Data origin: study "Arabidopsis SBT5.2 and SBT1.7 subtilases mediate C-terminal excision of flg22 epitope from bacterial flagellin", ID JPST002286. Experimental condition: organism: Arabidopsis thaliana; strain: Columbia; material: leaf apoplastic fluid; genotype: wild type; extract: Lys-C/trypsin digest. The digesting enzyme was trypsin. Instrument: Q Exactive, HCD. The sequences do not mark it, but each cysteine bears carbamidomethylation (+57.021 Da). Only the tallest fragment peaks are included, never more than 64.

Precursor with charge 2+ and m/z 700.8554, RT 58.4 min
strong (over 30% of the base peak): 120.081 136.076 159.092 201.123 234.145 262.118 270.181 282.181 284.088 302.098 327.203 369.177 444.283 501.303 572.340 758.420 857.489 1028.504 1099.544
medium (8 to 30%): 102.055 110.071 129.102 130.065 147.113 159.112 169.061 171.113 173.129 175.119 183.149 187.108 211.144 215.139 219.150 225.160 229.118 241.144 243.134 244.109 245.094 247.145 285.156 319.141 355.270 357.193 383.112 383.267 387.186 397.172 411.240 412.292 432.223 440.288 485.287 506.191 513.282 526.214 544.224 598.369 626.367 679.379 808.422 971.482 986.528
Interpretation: EGDLEVWAGPLSK 99%
Modifications: none
Chemical formula: C63H97N15O21
Calculated monoisotopic mass: 1399.6983 Da
Precursor error: -1.5 ppm
Cleavages seen: 9 of 12
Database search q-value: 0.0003
Neutral mass: 1399.696 Da
Annotated peaks: 758.420: y_7, 501.303: y_5, 572.340: y_6, 857.489: y_8, 302.098: b_3, 284.088: b_3-H2O, 444.283: y_4, 159.092: immonium W, 234.145: y_2, 986.528: y_9, 397.172: b_4-H2O, 129.102: y_1-H2O, 526.214: b_5-H2O, 357.193: VWA internal, 147.113: y_1, 102.055: a_1, 544.224: b_5, 169.061: b_2-H2O